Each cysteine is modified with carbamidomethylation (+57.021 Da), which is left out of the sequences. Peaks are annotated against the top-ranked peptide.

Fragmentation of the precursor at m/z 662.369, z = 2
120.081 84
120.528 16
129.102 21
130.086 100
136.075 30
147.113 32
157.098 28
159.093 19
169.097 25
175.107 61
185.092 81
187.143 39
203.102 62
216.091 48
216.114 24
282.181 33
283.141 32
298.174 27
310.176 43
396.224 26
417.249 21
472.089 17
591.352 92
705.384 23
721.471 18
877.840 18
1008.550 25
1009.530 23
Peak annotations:
120.081: immonium F
129.102: y1-H2O
130.086: y1-NH3
136.075: immonium Y
147.113: y1
169.097: PA internal
175.107: a2
185.092: b2-H2O
203.102: b2
282.181: PAL internal
283.141: NPA internal
298.174: b3-H2O
310.176: y2
396.224: NPAL internal
417.249: LGFV internal
591.352: y5
705.384: y6
1008.550: y9
Peptide: TTLGFVNPALYK (prob. 99%)
Modifications: none | Cleavages seen: 6 of 11 | Protein: Peptidase S53 domain-containing protein (PROFUN_10563, A0A2P6N6U7) | Organism: Planoprotostelium fungivorum | Precursor neutral mass: 1322.723 Da | Residues the ladder does not order: G4-V6, P8-L10

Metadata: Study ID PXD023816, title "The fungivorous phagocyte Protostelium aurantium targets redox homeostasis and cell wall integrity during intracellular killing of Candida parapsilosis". Organisms in this study: Lodderomyces parapsilosis and Planoprotostelium fungivorum. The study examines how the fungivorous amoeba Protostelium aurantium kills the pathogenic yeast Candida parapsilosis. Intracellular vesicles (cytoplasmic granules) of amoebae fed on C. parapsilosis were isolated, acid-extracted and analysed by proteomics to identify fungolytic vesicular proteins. Sample conditions: material: amoeba trophozoite cytoplasmic granules; medium: 2 mM phosphate buffer with Candida parapsilosis as food; extract: 2% acetic acid extract of membrane pellet, 10 kDa concentrated. Peptides were produced with trypsin as the protease. Measurements were performed with Q Exactive HF as the instrument.